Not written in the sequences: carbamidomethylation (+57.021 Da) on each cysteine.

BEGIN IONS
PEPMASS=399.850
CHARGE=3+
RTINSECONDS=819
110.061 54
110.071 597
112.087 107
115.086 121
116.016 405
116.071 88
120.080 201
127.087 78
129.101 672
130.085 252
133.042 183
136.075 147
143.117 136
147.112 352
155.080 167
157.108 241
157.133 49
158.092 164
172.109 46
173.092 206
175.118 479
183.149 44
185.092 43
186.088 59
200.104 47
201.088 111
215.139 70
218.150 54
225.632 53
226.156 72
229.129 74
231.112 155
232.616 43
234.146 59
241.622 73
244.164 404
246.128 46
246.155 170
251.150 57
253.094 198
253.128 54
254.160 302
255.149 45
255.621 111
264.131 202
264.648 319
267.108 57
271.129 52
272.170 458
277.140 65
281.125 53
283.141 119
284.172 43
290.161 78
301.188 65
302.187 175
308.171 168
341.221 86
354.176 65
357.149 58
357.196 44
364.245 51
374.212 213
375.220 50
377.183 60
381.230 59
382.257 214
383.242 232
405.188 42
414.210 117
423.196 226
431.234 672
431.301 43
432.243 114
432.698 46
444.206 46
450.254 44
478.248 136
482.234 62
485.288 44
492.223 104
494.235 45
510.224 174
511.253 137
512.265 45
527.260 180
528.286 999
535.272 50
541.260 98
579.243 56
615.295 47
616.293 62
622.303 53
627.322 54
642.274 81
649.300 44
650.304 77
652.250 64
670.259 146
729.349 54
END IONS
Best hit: GLHDSCPGQAR
Reliability: 0.99
Other candidates: none close
Modified residues: only the fixed ones
Matched intensity: 41%
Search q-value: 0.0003
From protein: UPF0711 protein C18orf21 (C18orf21, Q32NC0)
Residues: 13-23
Species: Homo sapiens
Measured neutral mass: 1196.528 Da
Residues the ladder does not order: G1-H3
Assigned peaks:
- immonium H, 110.071
- immonium R-NH3, 112.087
- immonium C(cam), 133.042
- a2, 143.117
- y1-H2O, 157.108
- y1-NH3, 158.092
- y1, 175.118
- y2-NH3, 229.129
- y2, 246.155
- b5++, 255.621
- y5++, 264.648
- int PGQ, 283.141
- b3-H2O, 290.161
- b3, 308.171
- int PGQA, 354.176
- y3, 374.212
- b4-H2O, 405.188
- y4-NH3, 414.210
- b4, 423.196
- y4, 431.234
- a5, 482.234
- b5-H2O, 492.223
- b5, 510.224
- y5, 528.286
- b6-H2O, 652.250
- b6, 670.259

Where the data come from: The specimen is from Homo sapiens. Sample conditions: strain: A549; material: cell lysate immunoprecipitate; genotype: FGFR3 overexpression; extract: anti-FLAG immunoprecipitation. Protease for the digest: trypsin. Instrument used: Orbitrap Exploris 480. Fragmentation used: HCD.